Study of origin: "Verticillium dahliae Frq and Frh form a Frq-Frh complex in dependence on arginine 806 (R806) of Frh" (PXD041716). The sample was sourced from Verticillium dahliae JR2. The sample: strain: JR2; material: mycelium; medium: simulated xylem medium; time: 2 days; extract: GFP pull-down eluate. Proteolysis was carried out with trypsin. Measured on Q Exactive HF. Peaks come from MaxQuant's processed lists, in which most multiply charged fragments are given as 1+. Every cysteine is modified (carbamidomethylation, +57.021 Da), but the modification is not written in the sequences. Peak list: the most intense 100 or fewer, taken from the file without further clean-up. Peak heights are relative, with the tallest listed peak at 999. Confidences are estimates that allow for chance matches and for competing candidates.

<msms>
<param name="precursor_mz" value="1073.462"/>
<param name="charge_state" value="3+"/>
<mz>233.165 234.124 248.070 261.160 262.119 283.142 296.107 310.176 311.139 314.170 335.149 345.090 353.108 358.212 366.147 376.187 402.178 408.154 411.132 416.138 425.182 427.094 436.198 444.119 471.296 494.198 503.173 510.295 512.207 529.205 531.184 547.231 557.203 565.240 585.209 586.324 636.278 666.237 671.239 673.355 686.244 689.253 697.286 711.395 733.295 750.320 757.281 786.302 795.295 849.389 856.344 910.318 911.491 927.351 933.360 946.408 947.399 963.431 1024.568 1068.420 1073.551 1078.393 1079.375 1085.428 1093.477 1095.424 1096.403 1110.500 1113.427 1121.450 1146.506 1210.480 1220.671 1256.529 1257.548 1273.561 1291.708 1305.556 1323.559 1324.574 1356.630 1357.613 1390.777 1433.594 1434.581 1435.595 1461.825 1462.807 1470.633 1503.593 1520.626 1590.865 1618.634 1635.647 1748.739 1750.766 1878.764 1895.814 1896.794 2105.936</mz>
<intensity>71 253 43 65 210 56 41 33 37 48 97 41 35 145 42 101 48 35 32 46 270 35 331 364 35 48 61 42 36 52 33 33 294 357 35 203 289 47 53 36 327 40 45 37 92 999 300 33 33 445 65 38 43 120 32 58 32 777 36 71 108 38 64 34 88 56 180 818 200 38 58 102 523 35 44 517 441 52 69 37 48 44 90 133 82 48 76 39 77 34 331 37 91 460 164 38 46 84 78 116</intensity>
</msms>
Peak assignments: 335.15 y2 +CR, 436.20 y3 +T, 565.24 y4 +E, 636.28 y5 +A, 750.32 y6 +N, 849.39 y7 +V, 963.43 y8 +N, 1110.50 y9 +F, 1273.56 y10 +Y, 1433.59 y11 +C, 1520.63 y12 +S, 1635.65 y13 +D, 1748.74 y14 +L, 1895.81 y15 +F, 2105.94 y17 +PI, 1146.51 y18 2+ +W, 262.12 b2 +NF, 425.18 b3 +Y, 927.35 b8, 1113.43 b9 +W, 1210.48 b10 +P, 1323.56 b11 +I, 1470.63 b12 +F, 547.23 y4-H2O, 733.30 y6-NH3, 946.41 y8-NH3, 1093.48 y9-NH3, 1256.53 y10-NH3, 1503.59 y12-NH3, 1618.63 y13-NH3, 1878.76 y15-NH3, 408.15 b3-NH3, 494.20 b4-H2O, 795.30 b7-NH3, 910.32 b8-NH3, 1095.42 b9-H2O, 1096.40 b9-NH3, 1305.56 b11-H2O, 234.12 a2, 1085.43 a9, 233.17 IF-CO internal, 248.07 SC internal, 261.16 IF internal, 283.14 FY-CO internal, 311.14 FY internal, 358.21 PIF internal, 376.19 FLD internal, 411.13 SCY internal, 416.14 ANDD internal, 471.30 PIFL internal, 531.18 NDDW internal, 585.21 CYFN internal, 586.32 PIFLD internal, 673.36 PIFLDS internal, 1324.57 b11 isotope
Top candidate: NFYSANDDWPIFLDSCYFNVNAETCR
Est. probability: 99%
Modified residues: only the fixed ones
Molecular formula: C143H196N36O46S2
Calculated monoisotopic mass: 3217.3546 Da
Bond coverage: 19 of 25
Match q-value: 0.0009
Precursor neutral mass: 3217.364 Da
Order taken from the database: N1-F2, S4-D8, C25-R26